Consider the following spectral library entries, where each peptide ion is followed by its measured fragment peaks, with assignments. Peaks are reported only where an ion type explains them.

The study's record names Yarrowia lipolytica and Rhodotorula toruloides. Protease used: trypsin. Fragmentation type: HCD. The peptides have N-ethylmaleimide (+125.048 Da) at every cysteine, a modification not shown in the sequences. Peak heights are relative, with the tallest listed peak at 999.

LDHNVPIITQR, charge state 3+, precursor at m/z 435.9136
110.0709 38 immonium H
175.1185 103 y1
183.1488 128 internal PI-CO
211.1439 47 internal PI
230.1130 27 internal TQ
252.1089 49 internal HN
286.1504 57 y2-NH3
303.1772 88 y2
338.6742 284 b6++
351.1762 39 internal HNV
364.2269 104 y6++
366.1770 52 b3
387.1997 64 y3-NH3
404.2253 665 y3
452.2265 36 a4
466.2056 54 internal DHNV
480.2201 230 b4
499.2992 56 y4-H2O
500.2799 30 y4-NH3
517.3094 999 y4
551.2939 97 a5
561.2828 34 b5-H2O
579.2888 581 b5
630.3929 217 y5
648.3485 100 a6
676.3405 138 b6
727.4448 128 y6
789.4249 192 b7
ID confidence: secure, 99%

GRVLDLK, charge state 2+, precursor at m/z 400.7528
129.1020 261 y1-H2O
130.0860 166 y1-NH3
147.1125 298 y1
197.1033 77 b2-NH3
214.1299 59 b2
242.1866 49 y2-H2O
243.1709 15 y2-NH3
260.1971 426 y2
285.2036 16 a3
296.1721 48 b3-NH3
313.1990 23 b3
328.1881 15 internal VLD
391.7496 12 precursor-H2O++
398.2888 24 a4
426.2834 44 b4
524.2841 15 b5-NH3
541.3106 999 b5
626.3999 21 a6
654.3951 89 b6
ID confidence: secure, 99%